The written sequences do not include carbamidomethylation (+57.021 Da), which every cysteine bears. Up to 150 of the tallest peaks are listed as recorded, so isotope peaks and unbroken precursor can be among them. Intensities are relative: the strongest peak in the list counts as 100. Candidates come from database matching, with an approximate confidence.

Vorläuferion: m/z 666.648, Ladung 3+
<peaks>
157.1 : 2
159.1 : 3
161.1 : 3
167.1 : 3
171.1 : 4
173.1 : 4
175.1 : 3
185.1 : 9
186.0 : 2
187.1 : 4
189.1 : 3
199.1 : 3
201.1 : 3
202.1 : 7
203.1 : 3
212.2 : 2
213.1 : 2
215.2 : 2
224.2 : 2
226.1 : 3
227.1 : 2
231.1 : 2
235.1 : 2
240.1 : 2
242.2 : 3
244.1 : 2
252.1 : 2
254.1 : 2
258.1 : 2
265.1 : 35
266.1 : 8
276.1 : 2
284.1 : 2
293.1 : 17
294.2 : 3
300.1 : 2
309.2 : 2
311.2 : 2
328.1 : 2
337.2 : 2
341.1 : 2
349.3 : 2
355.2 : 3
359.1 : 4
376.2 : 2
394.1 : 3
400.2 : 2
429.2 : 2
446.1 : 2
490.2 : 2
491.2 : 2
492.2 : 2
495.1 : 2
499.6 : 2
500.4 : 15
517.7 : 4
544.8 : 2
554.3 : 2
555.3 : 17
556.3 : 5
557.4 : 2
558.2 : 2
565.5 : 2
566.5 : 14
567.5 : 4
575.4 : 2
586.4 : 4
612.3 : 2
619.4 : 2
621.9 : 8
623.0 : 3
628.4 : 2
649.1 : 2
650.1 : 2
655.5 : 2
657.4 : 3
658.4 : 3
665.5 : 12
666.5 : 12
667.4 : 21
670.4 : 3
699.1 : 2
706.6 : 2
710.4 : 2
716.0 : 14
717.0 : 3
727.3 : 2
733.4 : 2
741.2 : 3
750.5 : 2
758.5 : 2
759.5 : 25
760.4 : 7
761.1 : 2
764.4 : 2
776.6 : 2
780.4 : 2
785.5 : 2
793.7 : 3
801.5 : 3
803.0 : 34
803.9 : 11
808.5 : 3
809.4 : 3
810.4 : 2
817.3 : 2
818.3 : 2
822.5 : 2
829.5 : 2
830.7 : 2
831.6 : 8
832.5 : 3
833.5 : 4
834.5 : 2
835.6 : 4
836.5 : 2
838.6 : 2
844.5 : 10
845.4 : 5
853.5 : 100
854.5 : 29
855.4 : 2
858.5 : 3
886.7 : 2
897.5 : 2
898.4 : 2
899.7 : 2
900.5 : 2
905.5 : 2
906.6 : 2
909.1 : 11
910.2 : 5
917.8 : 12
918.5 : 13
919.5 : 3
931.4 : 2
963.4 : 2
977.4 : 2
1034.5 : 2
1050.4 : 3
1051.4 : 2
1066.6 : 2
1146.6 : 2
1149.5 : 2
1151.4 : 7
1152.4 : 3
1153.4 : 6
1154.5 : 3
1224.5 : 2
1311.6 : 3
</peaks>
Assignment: YETSSTSAGDR[+10.0083]YDSLLGR[+10.0083] [0.99]
Modified residues: a heavy SILAC label on R11 and a heavy SILAC label on R18 | Chemical formula: C70[13C]12H128N16[15N]8O33 | Theoretical neutral mass: 1996.9241 Da
Fragment matches: 185.1 y1, 242.2 y2, 265.1 a2, 293.1 b2, 355.2 y3, 394.1 b3, 500.4 b10++ or y8++, 555.3 y5, 556.3 y5 13C, 621.9 y11++, 670.4 y6, 716.0 y13++, 759.5 y14++, 803.0 y15++, 833.5 y7, 834.5 y7 13C, 844.5 y16-H2O++, 853.5 y16++, 909.1 y17-H2O++, 917.8 y17++

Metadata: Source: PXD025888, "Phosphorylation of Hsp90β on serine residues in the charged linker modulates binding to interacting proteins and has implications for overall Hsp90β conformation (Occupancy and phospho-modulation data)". The biological material was derived from Homo sapiens. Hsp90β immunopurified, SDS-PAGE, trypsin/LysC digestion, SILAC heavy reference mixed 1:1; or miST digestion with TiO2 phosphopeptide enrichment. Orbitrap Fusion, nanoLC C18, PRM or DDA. Instrument: Orbitrap Fusion. Fragments were measured at unit resolution, so match them within 0.5 m/z.